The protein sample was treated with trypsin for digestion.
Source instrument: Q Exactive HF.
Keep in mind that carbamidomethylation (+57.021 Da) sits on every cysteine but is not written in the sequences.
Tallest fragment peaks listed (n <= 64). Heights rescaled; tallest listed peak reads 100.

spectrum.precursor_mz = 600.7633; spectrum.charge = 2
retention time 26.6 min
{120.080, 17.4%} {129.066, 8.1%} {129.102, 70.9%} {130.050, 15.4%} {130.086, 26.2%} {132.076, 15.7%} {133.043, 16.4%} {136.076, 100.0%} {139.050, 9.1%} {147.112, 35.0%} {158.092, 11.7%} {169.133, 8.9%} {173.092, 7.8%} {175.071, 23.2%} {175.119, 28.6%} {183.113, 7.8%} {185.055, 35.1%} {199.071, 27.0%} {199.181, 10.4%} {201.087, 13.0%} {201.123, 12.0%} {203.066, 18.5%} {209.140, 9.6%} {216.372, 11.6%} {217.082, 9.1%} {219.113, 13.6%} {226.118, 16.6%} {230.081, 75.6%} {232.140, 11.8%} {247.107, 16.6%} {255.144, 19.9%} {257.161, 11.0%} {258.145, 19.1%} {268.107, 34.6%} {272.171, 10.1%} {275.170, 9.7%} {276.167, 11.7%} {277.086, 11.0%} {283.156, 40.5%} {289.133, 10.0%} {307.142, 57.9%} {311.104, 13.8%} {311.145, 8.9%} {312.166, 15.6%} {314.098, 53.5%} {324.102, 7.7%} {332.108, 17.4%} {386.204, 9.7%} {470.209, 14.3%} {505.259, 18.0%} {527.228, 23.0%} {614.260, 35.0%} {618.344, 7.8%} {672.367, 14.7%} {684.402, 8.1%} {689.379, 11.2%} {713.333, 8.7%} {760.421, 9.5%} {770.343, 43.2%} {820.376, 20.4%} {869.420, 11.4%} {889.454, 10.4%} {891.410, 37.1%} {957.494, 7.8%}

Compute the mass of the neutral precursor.
The calculation (m/z − 1.00728) × 2 returns 1199.512 Da.

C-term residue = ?
K (lysine).

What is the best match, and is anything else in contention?
- DSEVGVSGYCK: 99%

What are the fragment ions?
147.11 y_1
307.14 y_2
470.21 y_3
527.23 y_4
614.26 y_5
713.33 y_6
770.34 y_7
869.42 y_8
203.07 b_2
332.11 b_3
129.10 y_1-H2O
130.09 y_1-NH3
289.13 y_2-H2O
185.06 b_2-H2O
314.10 b_3-H2O
175.07 a_2
133.04 imm(C(cam))
136.08 imm(Y)

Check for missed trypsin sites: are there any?
No missed sites.